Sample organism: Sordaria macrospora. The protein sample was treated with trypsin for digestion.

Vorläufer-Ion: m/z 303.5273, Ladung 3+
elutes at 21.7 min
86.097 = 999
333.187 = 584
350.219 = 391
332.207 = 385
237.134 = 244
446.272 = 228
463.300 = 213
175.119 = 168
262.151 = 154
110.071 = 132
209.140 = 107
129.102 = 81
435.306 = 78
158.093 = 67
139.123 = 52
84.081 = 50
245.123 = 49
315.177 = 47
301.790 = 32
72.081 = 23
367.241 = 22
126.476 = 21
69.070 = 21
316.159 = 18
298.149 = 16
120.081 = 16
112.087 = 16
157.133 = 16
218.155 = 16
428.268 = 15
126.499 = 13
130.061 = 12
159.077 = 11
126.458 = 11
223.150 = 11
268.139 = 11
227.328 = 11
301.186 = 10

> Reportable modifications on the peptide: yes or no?
No, none to report.

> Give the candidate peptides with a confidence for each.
{"HVLILASR": "99%"}

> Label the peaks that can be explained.
72.081 is V immonium; 86.097 is L/I immonium; 110.071 is H immonium; 112.087 is R-NH3 immonium; 158.093 is y1-NH3; 159.077 is AS internal; 175.119 is y1; 209.140 is a2; 223.150 is b4-H2O++; 237.134 is b2; 245.123 is y2-NH3; 262.151 is y2; 315.177 is y3-H2O; 316.159 is y3-NH3; 332.207 is b3-H2O; 333.187 is y3; 350.219 is b3; 435.306 is a4; 446.272 is y4; 463.300 is b4

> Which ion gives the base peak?
m/z: 86.097 | Ion: L/I immonium | Description: the immonium ion of leucine or isoleucine

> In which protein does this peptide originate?
40S ribosomal protein S7 (SMACR_06672, A0A8S8ZP33), residues 95 to 102.

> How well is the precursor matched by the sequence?
Theory gives m/z 303.5274; the error is then -0.3 ppm.

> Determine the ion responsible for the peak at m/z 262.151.
The m/z 262.151 peak is y2, meaning the last 2 residues (SR), charge 1+.